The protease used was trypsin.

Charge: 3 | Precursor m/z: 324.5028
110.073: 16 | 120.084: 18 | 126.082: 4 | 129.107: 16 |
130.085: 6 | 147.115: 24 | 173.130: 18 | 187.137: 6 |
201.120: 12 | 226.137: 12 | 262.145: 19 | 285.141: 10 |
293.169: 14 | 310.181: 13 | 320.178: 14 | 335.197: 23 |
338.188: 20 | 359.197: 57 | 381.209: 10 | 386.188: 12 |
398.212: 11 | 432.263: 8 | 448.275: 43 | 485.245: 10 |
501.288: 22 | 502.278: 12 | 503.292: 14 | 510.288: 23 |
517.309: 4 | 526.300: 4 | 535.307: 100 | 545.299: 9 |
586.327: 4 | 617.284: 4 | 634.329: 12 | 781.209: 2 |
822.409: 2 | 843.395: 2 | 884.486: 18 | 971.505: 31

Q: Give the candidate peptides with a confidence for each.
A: SLHFQPDK - 99%

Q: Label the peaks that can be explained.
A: 110.073 is imm H; 120.084 is imm F; 130.085 is y1-NH3; 147.115 is y1; 173.130 is a2; 201.120 is b2; 262.145 is y2; 310.181 is a3; 320.178 is b3-H2O; 338.188 is b3; 359.197 is y3; 386.188 is y6 2+; 485.245 is b4; 617.284 is y5-NH3; 634.329 is y5; 884.486 is y7; 971.505 is precursor

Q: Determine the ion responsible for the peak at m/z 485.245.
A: m/z 485.245: b4, the first 4 residues (SLHF), charge 1+.